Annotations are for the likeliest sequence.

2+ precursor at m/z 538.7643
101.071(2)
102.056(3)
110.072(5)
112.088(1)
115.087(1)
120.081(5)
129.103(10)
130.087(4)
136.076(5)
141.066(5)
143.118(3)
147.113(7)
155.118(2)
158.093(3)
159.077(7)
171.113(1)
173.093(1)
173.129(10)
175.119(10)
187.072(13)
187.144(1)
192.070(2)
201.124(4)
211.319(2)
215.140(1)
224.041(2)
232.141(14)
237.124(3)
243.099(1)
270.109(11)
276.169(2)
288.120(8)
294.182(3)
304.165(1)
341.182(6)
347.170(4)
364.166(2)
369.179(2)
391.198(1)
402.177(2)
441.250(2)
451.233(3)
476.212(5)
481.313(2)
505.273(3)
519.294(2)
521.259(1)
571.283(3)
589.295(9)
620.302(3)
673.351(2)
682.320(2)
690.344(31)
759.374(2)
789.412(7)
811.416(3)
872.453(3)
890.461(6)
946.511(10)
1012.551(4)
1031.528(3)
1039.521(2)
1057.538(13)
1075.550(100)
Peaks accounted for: y1 +R 175.119, y2 +G 232.141, y3 +D 347.170, y4 +E 476.212, y5 +L 589.295, y6 +T 690.344, y7 +V 789.412, y8 +T 890.461, b2 +GE 187.072, b3 +T 288.120, y1-NH3 158.093, y5-H2O 571.283, y8-H2O 872.453, b3-H2O 270.109, b4-H2O 369.179, a2 159.077, imm E 102.056, imm R-NH3 112.088
Best match: GETVTLEDGR [confident]
Modified residues: none | Calculated mass: 1075.5146 Da | Error: -0.5 ppm | Cleavages seen: 8 of 9 | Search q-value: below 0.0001 | Source protein: Ribonuclease Z (rnz, P54548) | Organism: Bacillus subtilis | Order not fixed by the main ion series: G1-E2

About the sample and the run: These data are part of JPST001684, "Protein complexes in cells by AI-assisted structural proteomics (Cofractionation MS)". The analysed material came from Bacillus subtilis subsp. subtilis str. 168. Recorded for this sample: strain: 168. Peptides were generated by digestion with trypsin. Mass spectrometer used: Q Exactive.